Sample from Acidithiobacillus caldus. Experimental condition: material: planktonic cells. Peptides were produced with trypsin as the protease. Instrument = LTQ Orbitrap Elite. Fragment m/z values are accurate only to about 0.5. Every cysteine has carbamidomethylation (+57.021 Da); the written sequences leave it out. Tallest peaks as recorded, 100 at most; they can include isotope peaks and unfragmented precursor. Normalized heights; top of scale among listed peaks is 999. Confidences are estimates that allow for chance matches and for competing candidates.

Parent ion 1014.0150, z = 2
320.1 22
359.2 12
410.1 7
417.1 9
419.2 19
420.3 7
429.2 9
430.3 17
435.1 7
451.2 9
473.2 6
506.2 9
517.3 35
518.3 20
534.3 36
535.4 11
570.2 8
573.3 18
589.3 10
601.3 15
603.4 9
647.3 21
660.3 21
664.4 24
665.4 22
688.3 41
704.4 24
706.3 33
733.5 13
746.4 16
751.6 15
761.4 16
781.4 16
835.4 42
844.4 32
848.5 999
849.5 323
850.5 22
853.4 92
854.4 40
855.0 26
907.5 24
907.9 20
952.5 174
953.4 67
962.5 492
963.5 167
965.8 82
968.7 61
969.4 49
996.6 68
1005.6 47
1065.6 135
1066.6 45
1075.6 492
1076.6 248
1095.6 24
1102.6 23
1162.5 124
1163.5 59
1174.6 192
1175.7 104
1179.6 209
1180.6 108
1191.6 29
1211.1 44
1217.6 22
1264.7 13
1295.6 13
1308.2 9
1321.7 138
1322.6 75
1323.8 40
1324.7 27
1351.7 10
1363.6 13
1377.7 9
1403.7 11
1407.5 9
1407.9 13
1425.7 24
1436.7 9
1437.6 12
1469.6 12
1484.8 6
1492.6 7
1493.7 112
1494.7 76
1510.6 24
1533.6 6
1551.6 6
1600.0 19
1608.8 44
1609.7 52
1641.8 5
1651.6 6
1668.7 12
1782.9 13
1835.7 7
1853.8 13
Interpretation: VGYVDGDFVLNPSFSALAR
P(correct): 99%
Modified residues: none; Formula: C93H139N23O28; Mass error: -0.3 ppm; Backbone bonds with an ion: 12 of 18; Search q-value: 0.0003; Source protein: Polyribonucleotide nucleotidyltransferase (pnp, A0A1E7YJN9); Residues: 153-171; Protein's organism: Acidithiobacillus caldus; Observed mass: 2026.015 Da; Order not shown by the fragments: V1-Y3, G6-D7, P12-S13, L17-R19
Marked peaks: 320.1: b3+, 359.2: y3+, 430.3: y4+, 517.3: y5+, 534.3: b5+, 535.4: b5+ isotope, 647.3: y6-NH3+, 664.4: y6+, 688.3: b7-H2O+, 706.3: b7+, 835.4: b8-H2O+, 848.5: y8+, 849.5: y8+ isotope, 853.4: b8+, 952.5: b9+, 953.4: b9+ isotope, 962.5: y9+, 963.5: y9+ isotope, 1065.6: b10+, 1066.6: b10+ isotope, 1075.6: y10+, 1076.6: y10+ isotope, 1162.5: b11-NH3+, 1163.5: b11-NH3+ isotope, 1174.6: y11+, 1175.7: y11+ isotope, 1179.6: b11+, 1180.6: b11+ isotope, 1321.7: y12+, 1322.6: y12+ isotope, 1363.6: b13+, 1493.7: y14+ or b14-NH3+, 1608.8: y15+, 1609.7: y15+ isotope